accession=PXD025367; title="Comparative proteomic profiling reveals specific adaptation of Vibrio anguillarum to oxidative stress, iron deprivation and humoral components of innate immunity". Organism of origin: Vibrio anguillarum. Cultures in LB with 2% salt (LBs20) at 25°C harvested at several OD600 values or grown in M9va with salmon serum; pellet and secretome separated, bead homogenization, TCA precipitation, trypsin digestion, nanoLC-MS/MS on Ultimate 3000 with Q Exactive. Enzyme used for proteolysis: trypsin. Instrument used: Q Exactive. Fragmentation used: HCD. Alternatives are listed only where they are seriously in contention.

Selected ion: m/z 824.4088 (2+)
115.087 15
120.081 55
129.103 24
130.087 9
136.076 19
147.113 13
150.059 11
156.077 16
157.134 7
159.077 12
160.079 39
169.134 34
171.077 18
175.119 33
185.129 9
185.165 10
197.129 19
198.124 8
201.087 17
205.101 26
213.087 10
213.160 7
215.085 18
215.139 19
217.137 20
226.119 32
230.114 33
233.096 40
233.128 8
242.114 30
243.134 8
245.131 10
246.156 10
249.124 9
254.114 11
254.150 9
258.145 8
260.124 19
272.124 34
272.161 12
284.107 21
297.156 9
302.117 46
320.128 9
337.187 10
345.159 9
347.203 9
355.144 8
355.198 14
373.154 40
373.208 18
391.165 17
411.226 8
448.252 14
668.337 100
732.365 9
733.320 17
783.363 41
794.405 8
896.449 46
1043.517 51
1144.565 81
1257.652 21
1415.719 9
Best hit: MTSALTFLDGYTTAR (secure, 99%)
Chemical formula: C72H114N18O24S | Theoretical neutral mass: 1646.7974 Da | Cleavages seen: 12 of 14 | Organism: Vibrio anguillarum | Observed mass: 1646.803 Da | Order not shown by the fragments: M1-T2, G10-Y11
Labelled peaks: y6+ at 668.337, y10+ at 1144.565, imm. F at 120.081, y9+ at 1043.517, y8+ at 896.449, b3-H2O+ at 302.117, y7+ at 783.363, b2+ at 233.096, b4-H2O+ at 373.154, y1+ at 175.119, internal TSA-H2O at 242.114, a2+ at 205.101, y11+ at 1257.652, internal LT at 215.139, imm. Y at 136.076, internal LT-H2O at 197.129, internal TSA at 260.124, b2-H2O+ at 215.085, internal TSAL at 373.208, b4+ at 391.165, y4+ at 448.252, internal SAL at 272.161, internal SA at 159.077, y2+ at 246.156, internal AL at 185.129, y13+ at 1415.719, internal TF at 249.124, internal SAL-H2O at 254.150, b3+ at 320.128, y3+ at 347.203, internal AL-CO at 157.134